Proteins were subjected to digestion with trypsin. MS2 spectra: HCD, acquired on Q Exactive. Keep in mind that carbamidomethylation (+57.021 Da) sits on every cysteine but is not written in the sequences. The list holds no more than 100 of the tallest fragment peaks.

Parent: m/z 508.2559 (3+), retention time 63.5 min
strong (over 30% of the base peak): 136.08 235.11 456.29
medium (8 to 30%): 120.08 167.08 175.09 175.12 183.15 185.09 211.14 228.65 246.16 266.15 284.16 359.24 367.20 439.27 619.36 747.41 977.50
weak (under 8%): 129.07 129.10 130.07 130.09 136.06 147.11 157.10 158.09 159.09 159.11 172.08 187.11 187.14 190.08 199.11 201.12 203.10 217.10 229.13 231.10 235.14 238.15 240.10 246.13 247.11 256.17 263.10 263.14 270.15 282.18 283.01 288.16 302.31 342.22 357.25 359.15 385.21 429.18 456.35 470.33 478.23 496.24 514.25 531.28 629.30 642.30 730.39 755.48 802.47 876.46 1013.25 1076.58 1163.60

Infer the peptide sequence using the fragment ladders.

The neutral mass of the precursor (m/z 508.2559, 3+) is 1521.746 Da.

From a start of water plus a proton (19.018), the y ions read from the C-terminal end:
y1 175.12: +156.10 = R
y2 246.16: +71.04 = A
y3 359.24: +113.08 = L/I
y4 456.29: +97.05 = P
y5 619.36: +163.07 = Y
y6 747.41: +128.05 = Q
y7 876.46: +129.05 = E
y8 977.50: +101.04 = T
y9 1076.58: +99.08 = V
y10 1163.60: +87.02 = S
Remainder from the last y ion to MH+: 359.15 = a gap, left open

These steps get as far as (359.15 Da)SVTEQYPLAR, leaving the gaps open. Leu and Ile weigh the same, so both are written L.

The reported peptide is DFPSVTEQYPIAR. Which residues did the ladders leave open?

DFP accounts for the 359.15 gap (calc. 359.148).
The whole peptide comes to 1521.746 Da, against 1521.746 measured.

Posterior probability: 99%
Assigned peaks:
y4: 456.29
imm Y: 136.08
a2: 235.11
imm F: 120.08
y1: 175.12
y5: 619.36
PS-H2O internal: 167.08
PS internal: 185.09
PI-CO internal: 183.15
y4^2: 228.65
y8: 977.50
y3: 359.24
PSV-H2O internal: 266.15
y4-NH3: 439.27
y2: 246.16
y6: 747.41
PSV internal: 284.16
PI internal: 211.14
PS-CO internal: 157.10
b2: 263.10
y10: 1163.60
y2-NH3: 229.13
y9: 1076.58
PIA internal: 282.18
y7: 876.46
PSVT internal: 385.21
PSVTE internal: 514.25
TEQ internal: 359.15
VT internal: 201.12
SV internal: 187.11
SV-CO internal: 159.11
y6-NH3: 730.39
TE internal: 231.10
b4-H2O: 429.18
y1-NH3: 158.09
b6-H2O: 629.30
TE-CO internal: 203.10
y3-NH3: 342.22